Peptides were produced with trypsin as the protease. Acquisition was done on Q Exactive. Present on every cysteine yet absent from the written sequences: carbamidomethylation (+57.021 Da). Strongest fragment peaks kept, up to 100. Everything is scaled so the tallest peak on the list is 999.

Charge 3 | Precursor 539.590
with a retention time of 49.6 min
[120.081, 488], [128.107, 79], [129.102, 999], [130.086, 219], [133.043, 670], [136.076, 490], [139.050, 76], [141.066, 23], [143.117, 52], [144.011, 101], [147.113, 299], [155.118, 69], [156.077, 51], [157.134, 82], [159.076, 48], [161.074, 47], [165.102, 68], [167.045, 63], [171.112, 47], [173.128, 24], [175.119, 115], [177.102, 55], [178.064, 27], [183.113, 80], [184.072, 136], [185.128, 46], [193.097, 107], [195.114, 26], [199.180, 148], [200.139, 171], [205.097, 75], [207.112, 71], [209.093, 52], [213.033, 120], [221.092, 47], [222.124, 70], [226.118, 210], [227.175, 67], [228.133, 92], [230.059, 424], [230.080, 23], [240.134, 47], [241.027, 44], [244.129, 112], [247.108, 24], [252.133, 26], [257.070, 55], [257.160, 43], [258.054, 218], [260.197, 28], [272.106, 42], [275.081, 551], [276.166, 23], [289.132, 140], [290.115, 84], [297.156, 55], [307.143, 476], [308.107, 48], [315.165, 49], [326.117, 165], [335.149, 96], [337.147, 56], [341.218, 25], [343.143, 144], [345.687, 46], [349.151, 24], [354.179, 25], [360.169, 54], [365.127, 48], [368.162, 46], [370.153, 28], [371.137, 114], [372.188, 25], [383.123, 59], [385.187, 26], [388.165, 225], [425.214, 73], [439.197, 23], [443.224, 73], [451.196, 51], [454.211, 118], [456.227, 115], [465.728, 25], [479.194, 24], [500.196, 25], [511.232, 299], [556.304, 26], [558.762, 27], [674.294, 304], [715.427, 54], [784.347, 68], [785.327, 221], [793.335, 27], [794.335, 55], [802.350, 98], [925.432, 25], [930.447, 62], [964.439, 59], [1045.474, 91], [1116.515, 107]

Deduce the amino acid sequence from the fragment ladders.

Precursor (3+) at m/z 539.590: neutral mass 1615.748 Da.

y fragments, read from the C-terminus, starting with one water and one proton (19.018):
y1 147.113: +128.095 = K
y2 307.143: +160.030 = C(+57.02)
y3 454.211: +147.068 = F
y4 511.232: +57.021 = G
y5 674.294: +163.062 = Y
y6 802.350: +128.056 = Q
y7 930.447: +128.097 = K
y8 1045.474: +115.027 = D
y9 1116.515: +71.041 = A
The last y ion falls 500.24 short of MH+, which corresponds to unidentified residues

b ions: N-terminus first, starting mass one proton (1.007):
b2 275.081: +274.074 = tentatively C(+57.02) + N, order unknown
b3 388.165: +113.084 = L/I

Between the cleavages of b 388.165 and y 1116.515, by the precursor mass: 113.08 = L/I

That gives [gap 274.074]LLADKQYGFCK; these steps do not settle the rest. Read L as L or I.

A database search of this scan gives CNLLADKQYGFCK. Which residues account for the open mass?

Gap 274.074 -> C(cam)N (274.074)
Peptide mass: 1615.749 Da (calculated).

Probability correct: 0.99
Ion assignments: y1-H2O 129.102 | a1 133.043 | b2 275.081 | immonium Y 136.076 | immonium F 120.081 | y2 307.143 | y5 674.294 | y1 147.113 | y4 511.232 | b3 388.165 | y6-NH3 785.327 | y1-NH3 130.086 | b2-NH3 258.054 | NL-CO internal 200.139 | LL-CO internal 199.180 | y2-H2O 289.132 | y3 454.211 | b3-NH3 371.137 | DK internal 244.129 | y9 1116.515 | YG-CO internal 193.097 | y6 802.350 | NL internal 228.133 | y8 1045.474 | y2-NH3 290.115 | LA-CO internal 157.134 | GF internal 205.097 | ADKQ internal 443.224 | LL internal 227.175 | y7 930.447 | GF-CO internal 177.102 | b2-H2O 257.070 | a3 360.169 | ADK internal 315.165 | GFC internal 365.127 | FC internal 308.107 | YG internal 221.092 | LA internal 185.128 | YGF internal 368.162 | KQ internal 257.160 | b3-H2O 370.153 | y9++ 558.762 | y7++ 465.728 | DKQ internal 372.188 | NLL internal 341.218 | QYG internal 349.151